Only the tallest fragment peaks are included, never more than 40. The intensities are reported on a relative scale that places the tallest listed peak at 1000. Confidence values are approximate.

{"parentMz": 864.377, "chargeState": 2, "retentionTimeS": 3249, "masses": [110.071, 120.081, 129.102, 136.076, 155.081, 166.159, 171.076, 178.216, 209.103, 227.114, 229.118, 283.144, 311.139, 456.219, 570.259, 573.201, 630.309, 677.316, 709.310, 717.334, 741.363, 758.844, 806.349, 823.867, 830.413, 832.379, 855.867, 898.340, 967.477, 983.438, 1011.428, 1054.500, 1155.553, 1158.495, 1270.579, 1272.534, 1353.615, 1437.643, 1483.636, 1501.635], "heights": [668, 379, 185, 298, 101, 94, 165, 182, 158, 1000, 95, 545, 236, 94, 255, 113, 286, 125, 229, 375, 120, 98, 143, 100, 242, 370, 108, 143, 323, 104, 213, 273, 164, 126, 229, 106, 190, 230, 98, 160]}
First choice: FYM[Oxidation]DTSHLFNTQHA - very strong, 99%
Modified residues: oxidation on M3; Monoisotopic mass: 1726.7410 Da; Share of listed intensity explained: 82%; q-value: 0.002; Order not shown by the fragments: F1-Y2, T11-Q12, H13-A14
What each peak is:
110.071,imm. H
120.081,imm. F
136.076,imm. Y
209.103,y2-H2O
227.114,y2
283.144,a2
311.139,b2
456.219,y4
570.259,y5
573.201,b4
677.316,y12-CH4SO++
709.310,y12++
717.334,y6
830.413,y7
832.379,p-CH4SO++
855.867,p-NH3++
898.340,b7
967.477,y8
1011.428,b8
1054.500,y9
1155.553,y10
1158.495,b9
1270.579,y11
1272.534,b10
1353.615,y12-CH4SO
1437.643,b12-CH4SO
1483.636,b12-H2O
1501.635,b12

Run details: Species: Homo sapiens. The study maps HLA class I peptides presented by primary hepatocytes isolated from liver tissue of patients with HBV infection and/or hepatocellular carcinoma, to find HBV-derived and tumour-associated antigen peptides for immunotherapy. Hepatocytes from tumour-free and tumour tissues were isolated without perfusion, HLA-I complexes were immunoprecipitated, and the eluted peptides were identified by LC-MS/MS. Recorded for this sample: extract: HLA-I bound peptides (immunoprecipitation). Digestion: none; peptides measured without protease treatment. Instrument: Orbitrap Fusion Lumos (fragmentation by HCD).